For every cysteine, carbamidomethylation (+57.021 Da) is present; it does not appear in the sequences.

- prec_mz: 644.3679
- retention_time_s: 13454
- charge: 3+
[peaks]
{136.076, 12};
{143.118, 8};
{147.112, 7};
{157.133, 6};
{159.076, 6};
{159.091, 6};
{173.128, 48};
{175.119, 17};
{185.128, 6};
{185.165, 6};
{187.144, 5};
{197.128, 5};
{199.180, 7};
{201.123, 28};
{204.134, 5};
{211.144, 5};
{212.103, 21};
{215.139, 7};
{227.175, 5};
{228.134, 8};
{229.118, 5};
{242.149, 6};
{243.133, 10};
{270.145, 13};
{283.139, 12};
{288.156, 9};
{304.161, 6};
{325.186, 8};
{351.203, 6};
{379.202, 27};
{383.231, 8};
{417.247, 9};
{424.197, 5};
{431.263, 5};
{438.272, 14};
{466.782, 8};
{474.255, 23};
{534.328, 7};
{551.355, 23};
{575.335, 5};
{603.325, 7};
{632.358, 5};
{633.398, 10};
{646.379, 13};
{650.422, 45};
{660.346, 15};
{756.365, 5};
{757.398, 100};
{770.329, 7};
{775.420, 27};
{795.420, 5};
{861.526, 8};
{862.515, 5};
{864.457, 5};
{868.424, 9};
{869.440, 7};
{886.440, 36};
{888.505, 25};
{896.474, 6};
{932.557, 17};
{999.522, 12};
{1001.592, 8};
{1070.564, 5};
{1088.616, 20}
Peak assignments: {"757.398": "y6", "650.422": "b6", "886.440": "y7", "379.202": "y6²⁺", "551.355": "b5", "212.103": "b2", "175.119": "y1", "932.557": "b9", "660.346": "y5", "438.272": "b4", "999.522": "y8", "283.139": "internal PNA", "243.133": "internal IE", "633.398": "b6-NH3", "868.424": "y7-H2O", "417.247": "y3", "861.526": "b8", "325.186": "b3", "215.139": "internal IE-CO", "534.328": "b5-NH3", "199.180": "internal LL-CO", "603.325": "y4", "157.133": "internal AI-CO", "159.091": "W immonium", "185.128": "internal AI", "304.161": "y2", "227.175": "internal LL", "211.144": "internal PL", "197.128": "internal VP", "1070.564": "y9"}
Best candidate: NPLLLVPNAIEPGWLER
Match confidence: highly likely
Other contenders: none close
Mods: none; Intensity explained: 56%; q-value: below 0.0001; Precursor neutral mass: 1930.082 Da
Likely co-fragmented peptide: SLSLLEASELVK/2 at m/z 644.87, with y1 147.112, b2 201.123, b3 288.156, y6 646.379, y7 775.420, y8 888.505, y9 1001.592, y10 1088.616

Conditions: Sample conditions: organism: Synechococcus; treatment: cyanophage infection. Proteins were cut into peptides with trypsin. MS2 spectra: HCD, acquired on Q Exactive.